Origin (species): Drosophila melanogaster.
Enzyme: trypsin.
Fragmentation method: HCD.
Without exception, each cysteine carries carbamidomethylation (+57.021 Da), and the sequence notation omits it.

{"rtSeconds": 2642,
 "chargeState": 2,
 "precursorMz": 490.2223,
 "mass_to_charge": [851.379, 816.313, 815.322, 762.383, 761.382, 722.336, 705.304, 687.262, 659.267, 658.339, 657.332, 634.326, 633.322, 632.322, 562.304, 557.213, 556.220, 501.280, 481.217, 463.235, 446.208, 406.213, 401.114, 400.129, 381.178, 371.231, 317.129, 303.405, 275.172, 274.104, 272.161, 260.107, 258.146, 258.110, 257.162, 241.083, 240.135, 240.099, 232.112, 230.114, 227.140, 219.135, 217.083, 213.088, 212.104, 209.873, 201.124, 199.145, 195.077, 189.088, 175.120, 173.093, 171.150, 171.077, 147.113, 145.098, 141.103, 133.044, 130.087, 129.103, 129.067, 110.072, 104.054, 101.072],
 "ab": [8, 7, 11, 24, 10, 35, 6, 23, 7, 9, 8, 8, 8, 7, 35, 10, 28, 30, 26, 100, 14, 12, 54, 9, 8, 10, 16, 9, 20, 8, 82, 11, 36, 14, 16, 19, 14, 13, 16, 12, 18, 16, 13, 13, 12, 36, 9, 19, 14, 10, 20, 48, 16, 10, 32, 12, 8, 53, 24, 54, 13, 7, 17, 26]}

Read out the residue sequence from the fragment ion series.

Precursor (2+) at m/z 490.2223: neutral mass 978.430 Da.

The y ions, taken from the C-terminus, build up from water plus a proton (19.018):
y1 147.113: +128.095 = K
y2 275.172: +128.059 = Q
y3 406.213: +131.041 = M
y4 463.235: +57.022 = G
y5 562.304: +99.069 = V
y6 722.336: +160.032 = C(+57.02)
y7 851.379: +129.043 = E
End of the y ladder to MH+: 128.06 = Q

The sequence assigned to this spectrum is QECVGMQK, and its computed mass is 978.426 Da.

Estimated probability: 0.99
Fragment assignments: 463.235 y(4) | 401.114 b(3)-NH3 | 129.103 y(1)-H2O | 133.044 imm C(cam) | 258.146 y(2)-NH3 | 722.336 y(6) | 562.304 y(5) | 147.113 y(1) | 556.220 b(5)-H2O | 481.217 precursor-H2O^2+ | 101.072 a(1) | 130.087 y(1)-NH3 | 687.262 b(6)-H2O | 275.172 y(2) | 241.083 b(2)-NH3 | 104.054 imm M | 257.162 y(2)-H2O | 232.112 int. CV-CO | 317.129 int. CVG | 258.110 b(2) | 446.208 y(4)-NH3 | 240.099 b(2)-H2O | 230.114 a(2) | 406.213 y(3) | 260.107 int. CV | 815.322 b(7)-H2O | 400.129 b(3)-H2O | 851.379 y(7) | 816.313 b(7)-NH3 | 705.304 y(6)-NH3